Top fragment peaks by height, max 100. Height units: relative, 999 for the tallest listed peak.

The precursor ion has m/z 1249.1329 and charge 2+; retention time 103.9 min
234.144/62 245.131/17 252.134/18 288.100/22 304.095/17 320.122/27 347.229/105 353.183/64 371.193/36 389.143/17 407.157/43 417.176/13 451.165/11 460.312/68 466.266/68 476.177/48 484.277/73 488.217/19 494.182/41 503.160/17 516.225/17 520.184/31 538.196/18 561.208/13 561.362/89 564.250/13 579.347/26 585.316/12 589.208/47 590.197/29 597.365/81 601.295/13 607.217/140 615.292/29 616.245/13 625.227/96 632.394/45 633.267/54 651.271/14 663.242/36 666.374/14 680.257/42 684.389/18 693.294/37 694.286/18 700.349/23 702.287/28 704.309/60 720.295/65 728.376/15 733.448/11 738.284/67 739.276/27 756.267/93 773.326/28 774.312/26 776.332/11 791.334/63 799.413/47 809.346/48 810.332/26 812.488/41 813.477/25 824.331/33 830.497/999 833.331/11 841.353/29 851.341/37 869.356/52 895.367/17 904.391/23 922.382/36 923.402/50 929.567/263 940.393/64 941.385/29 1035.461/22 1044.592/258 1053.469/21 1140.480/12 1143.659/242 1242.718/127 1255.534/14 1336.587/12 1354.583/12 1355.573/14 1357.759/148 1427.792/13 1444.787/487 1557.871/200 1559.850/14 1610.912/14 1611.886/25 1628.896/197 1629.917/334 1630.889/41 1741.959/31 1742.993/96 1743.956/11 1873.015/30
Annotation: 234.14 y2 | 347.23 y3 | 460.31 y4 | 561.36 y5 | 632.39 y6 | 733.45 y7 | 830.50 y8 | 929.57 y9 | 1044.59 y10 | 1143.66 y11 | 1242.72 y12 | 1357.76 y13 | 1444.79 y14 | 1557.87 y15 | 1628.90 y16 | 1873.02 y18 | 625.23 b6 | 756.27 b7 | 869.36 b8 | 940.39 b9 | 1053.47 b10 | 1255.53 b12 | 1354.58 b13 | 812.49 y8-H2O | 813.48 y8-NH3 | 1610.91 y16-H2O | 1611.89 y16-NH3 | 288.10 b3-H2O | 607.22 b6-H2O | 851.34 b8-H2O | 922.38 b9-H2O | 1035.46 b10-H2O | 1336.59 b13-H2O | 841.35 a8 | 245.13 MI internal | 304.10 GDM internal | 320.12 FGD internal | 371.19 PTAT internal | 407.16 SFGD internal | 451.17 FGDM internal | 484.28 PTATI internal
Putative IDs:
#1 MSSFGDMIALSDVVDVPTATIISK [secure, 99%]
Modified residues: none | Monoisotopic mass: 2496.2492 Da | Error: +0.8 ppm | Bond coverage: 17 of 23 | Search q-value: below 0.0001 | Protein match: MGS-like domain-containing protein (SMACR_05730, A0A8S8ZBR0) | Observed mass: 2496.251 Da | Order taken from the database: M1-D6, S23-K24

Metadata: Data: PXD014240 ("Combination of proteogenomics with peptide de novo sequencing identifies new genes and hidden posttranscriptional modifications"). The sample derives from Sordaria macrospora. The sample: strain: R19027 (wild type); genotype: wild type; genome: PRJNA391581; material: mycelium; time: 7 days; medium: BMM liquid medium; method: trypsin digestion, pH 8. Cleavage enzyme: trypsin.